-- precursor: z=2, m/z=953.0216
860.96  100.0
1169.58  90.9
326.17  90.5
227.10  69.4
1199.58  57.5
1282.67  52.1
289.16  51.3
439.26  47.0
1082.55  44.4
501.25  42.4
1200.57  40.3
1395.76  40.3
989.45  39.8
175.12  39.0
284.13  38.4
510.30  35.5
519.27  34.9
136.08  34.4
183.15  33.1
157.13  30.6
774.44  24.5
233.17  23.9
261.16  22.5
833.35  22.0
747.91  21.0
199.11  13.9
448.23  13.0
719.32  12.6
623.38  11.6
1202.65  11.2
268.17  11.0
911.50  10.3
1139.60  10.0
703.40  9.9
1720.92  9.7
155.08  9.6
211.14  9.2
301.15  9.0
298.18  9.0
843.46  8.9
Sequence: AIPEVLLSGNHAAIASWR
How sure: 99%
Chemical formula: C86H137N25O24 | Calculated mass: 1904.0268 Da | Mass error: +1.0 ppm | Cleavages seen: 12 of 17 | Protein's organism: Paracoccus denitrificans | Order not fixed by the main ion series: A1-I2, P3-E4, G9-N10, A13-I14, S16-W17
What each peak is: 157.13 (a2), 175.12 (y1), 183.15 (int(IP-CO)), 199.11 (int(PE-CO)), 211.14 (int(IP)), 227.10 (int(PE)), 326.17 (int(PEV)), 439.26 (int(IPEV)), 448.23 (y3), 510.30 (b5), 519.27 (y4), 623.38 (b6), 703.40 (y6), 747.91 (y14++), 774.44 (y7), 860.96 (y16++), 911.50 (y8), 1082.55 (y10), 1169.58 (y11), 1202.65 (b12), 1282.67 (y12), 1395.76 (y13), 1720.92 (y16)

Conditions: Sample organism: Paracoccus denitrificans PD1222. Protease for the digest: trypsin. Data were collected on Q Exactive.